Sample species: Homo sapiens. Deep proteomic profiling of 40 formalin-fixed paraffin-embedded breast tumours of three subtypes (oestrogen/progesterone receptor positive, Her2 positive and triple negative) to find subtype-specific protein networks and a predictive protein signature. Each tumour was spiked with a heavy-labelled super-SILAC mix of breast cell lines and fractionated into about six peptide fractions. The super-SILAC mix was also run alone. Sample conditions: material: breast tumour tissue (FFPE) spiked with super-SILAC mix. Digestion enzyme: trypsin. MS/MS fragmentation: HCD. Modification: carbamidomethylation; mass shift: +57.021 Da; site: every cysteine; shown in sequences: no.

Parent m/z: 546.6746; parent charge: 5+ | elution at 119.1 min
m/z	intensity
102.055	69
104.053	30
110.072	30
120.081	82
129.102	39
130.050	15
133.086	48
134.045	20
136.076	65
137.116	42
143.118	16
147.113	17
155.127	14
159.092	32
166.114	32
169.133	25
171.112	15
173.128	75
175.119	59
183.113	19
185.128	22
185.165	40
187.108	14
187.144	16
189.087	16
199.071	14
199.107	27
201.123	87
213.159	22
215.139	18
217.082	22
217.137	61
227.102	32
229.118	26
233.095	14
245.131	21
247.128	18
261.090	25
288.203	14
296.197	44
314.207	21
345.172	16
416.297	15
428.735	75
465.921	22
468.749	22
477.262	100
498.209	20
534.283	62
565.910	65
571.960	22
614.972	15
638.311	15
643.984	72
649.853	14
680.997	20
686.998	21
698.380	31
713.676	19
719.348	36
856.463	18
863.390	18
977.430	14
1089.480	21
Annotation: {"imm. E": 102.055, "imm. M": 104.053, "imm. F": 120.081, "y2++": 166.114, "a2": 173.128, "y1": 175.119, "b2-H2O": 183.113, "internal ES-CO": 189.087, "internal ES-H2O": 199.071, "internal EP-CO": 199.107, "b2": 201.123, "internal ES": 217.082, "internal LM-CO": 217.137, "internal EP": 227.102, "internal DI": 229.118, "internal ME-CO": 233.095, "internal LM": 245.131, "internal ME": 261.090, "b3-H2O": 296.197, "b3": 314.207, "y7++": 428.735, "y8-NH3++": 468.749, "y8++": 477.262, "y9++": 534.283, "y14+++": 571.960, "y15+++": 614.972, "y16+++": 643.984, "y17+++": 686.998, "y18+++": 719.348, "y7": 856.463}
Candidate peptides:
1. LSLMEPESEFRDIDNPPAEVERR (confidence 99%)
PTMs: none
Precursor error: +8.8 ppm
Backbone bonds with an ion: 12 of 22
Protein match: Perilipin-1 (PLIN1, O60240)
Residues: 407-429